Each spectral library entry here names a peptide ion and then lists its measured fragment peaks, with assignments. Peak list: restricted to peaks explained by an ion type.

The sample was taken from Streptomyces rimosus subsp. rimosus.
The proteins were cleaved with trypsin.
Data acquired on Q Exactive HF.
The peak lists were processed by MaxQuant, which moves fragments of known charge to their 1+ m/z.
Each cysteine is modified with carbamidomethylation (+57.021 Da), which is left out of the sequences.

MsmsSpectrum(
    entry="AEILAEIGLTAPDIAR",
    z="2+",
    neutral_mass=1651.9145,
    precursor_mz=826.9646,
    productMz=[913.513, 314.171, 1026.599, 1155.641, 743.408, 201.087, 284.124, 175.120, 1226.673, 571.324, 642.361, 856.497, 213.087, 326.171, 427.258, 359.242, 397.208, 627.338, 197.129, 243.134, 215.140, 169.098, 185.129, 498.298, 141.103, 227.176],
    y=[100, 45, 35, 35, 34, 34, 29, 25, 23, 22, 20, 19, 19, 16, 16, 15, 15, 15, 15, 12, 12, 11, 9, 8, 7, 6],
    assignment=["y9", "b3", "y10", "y11", "y7", "b2", "internal-APD", "y1", "y12", "y5", "y6", "y8", "internal-PD", "internal-PDI", "b4", "y3", "internal-APDI", "b6", "internal-LT-H2O", "internal-EI", "internal-LT", "internal-AP", "internal-LA", "b5", "internal-AP-CO", "internal-IL"]
)
ID confidence: 99%

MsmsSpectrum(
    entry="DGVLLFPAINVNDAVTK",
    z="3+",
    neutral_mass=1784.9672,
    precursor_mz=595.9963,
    productMz=[272.126, 860.451, 244.130, 973.516, 571.317, 645.358, 129.102, 647.343, 248.162, 147.112, 385.206, 1141.628, 130.085],
    y=[100, 68, 44, 42, 40, 38, 34, 33, 31, 25, 20, 19, 15],
    assignment=["b3", "y8", "a3", "y9", "y11^2+", "b6", "y1-H2O", "y6", "y2", "y1", "b4", "y11", "y1-NH3"]
)
ID confidence: 99%

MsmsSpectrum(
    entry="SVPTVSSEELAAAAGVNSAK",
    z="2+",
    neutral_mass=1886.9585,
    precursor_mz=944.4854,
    productMz=[1404.700, 788.427, 859.466, 717.391, 1701.868, 385.209, 280.166, 575.317, 1317.668, 181.098, 1101.592, 646.354, 199.108, 972.551, 1230.634, 367.199, 1503.766, 419.227, 298.177, 159.113, 1683.868, 171.113, 466.268, 1604.820, 147.113, 601.284, 187.108, 305.182, 1299.663, 197.129, 518.298],
    y=[100, 69, 68, 53, 48, 42, 41, 41, 41, 39, 38, 38, 36, 35, 27, 27, 26, 25, 18, 16, 14, 12, 12, 11, 10, 9, 9, 8, 7, 7, 6],
    assignment=["y15", "y9", "y10", "y8", "y18", "b4", "internal-VPT-H2O", "y6", "y14", "internal-PT-H2O", "y12", "y7", "internal-PT", "y11", "y13", "b4-H2O", "y16", "y4", "internal-VPT", "a2", "y18-H2O", "internal-PT-CO", "b5-H2O", "y17", "y1", "internal-PTVSSE", "b2", "y3", "y14-H2O", "internal-VP", "y5"]
)
ID confidence: 99%

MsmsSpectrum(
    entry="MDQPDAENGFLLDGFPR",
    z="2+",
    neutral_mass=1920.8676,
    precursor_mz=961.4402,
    productMz=[1547.753, 476.263, 1135.593, 1021.550, 1264.637, 1335.675, 817.459, 591.291, 704.376, 272.173, 1657.803, 1450.702, 375.134, 964.528, 413.167, 1529.739, 284.125, 247.075, 213.088, 244.094, 175.120, 1246.618, 527.211, 255.146, 187.072, 1118.571, 341.147, 219.080, 1318.649, 419.240, 201.087, 1433.680, 185.092],
    y=[100, 67, 45, 35, 29, 29, 28, 23, 23, 22, 21, 16, 15, 13, 12, 12, 11, 11, 11, 8, 8, 6, 6, 6, 6, 5, 4, 4, 4, 4, 3, 3, 3],
    assignment=["y14", "y4", "y10", "y9", "y11", "y12", "y7", "y5", "y6", "y2", "y15-H2O", "y13", "b3", "y8", "internal-PDAE", "y14-H2O", "internal-PDA", "b2", "internal-PD", "internal-DQ", "y1", "y11-H2O", "internal-PDAEN", "y2-NH3", "internal-DA", "y10-NH3", "internal-DQP", "a2", "y12-NH3", "y3", "internal-AE", "y13-NH3", "internal-PD-CO"]
)
ID confidence: 99%